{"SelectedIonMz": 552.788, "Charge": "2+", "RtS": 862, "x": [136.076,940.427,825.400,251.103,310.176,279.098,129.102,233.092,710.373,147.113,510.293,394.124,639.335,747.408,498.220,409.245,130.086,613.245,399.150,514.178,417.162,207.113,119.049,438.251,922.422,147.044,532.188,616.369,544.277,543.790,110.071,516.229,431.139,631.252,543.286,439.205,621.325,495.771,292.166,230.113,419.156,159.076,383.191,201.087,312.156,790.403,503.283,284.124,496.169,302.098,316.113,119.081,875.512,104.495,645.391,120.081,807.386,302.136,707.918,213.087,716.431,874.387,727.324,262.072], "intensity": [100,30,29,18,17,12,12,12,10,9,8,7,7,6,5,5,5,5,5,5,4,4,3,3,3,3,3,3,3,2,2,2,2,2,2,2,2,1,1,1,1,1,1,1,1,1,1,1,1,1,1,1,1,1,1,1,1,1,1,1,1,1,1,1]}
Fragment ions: 129.102 -> y1-H2O; 130.086 -> y1-NH3; 147.113 -> y1; 438.251 -> y7++; 495.771 -> y8++; 503.283 -> y4; 543.790 -> precursor-H2O++; 544.277 -> precursor-NH3++; 616.369 -> y5; 747.408 -> y6; 875.512 -> y7
Top candidate: NDKMIENIK - 90%
Theoretical neutral mass: 1103.5645 Da
Explained intensity: 12%
Protein: Short-chain dehydrogenase/reductase SDR (Celly_3168, F0REH0)
Protein positions: 174-182
Species: Cellulophaga lytica
Precursor neutral mass: 1103.561 Da
Stretches of unproven order: E6-I8

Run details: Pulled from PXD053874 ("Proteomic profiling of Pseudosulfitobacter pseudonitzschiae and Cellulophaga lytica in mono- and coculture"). Species in the dataset: Cellulophaga lytica and Pseudosulfitobacter pseudonitzschiae. Protein cleavage by trypsin. Mass spectrometer Orbitrap Exploris 480, fragmentation HCD.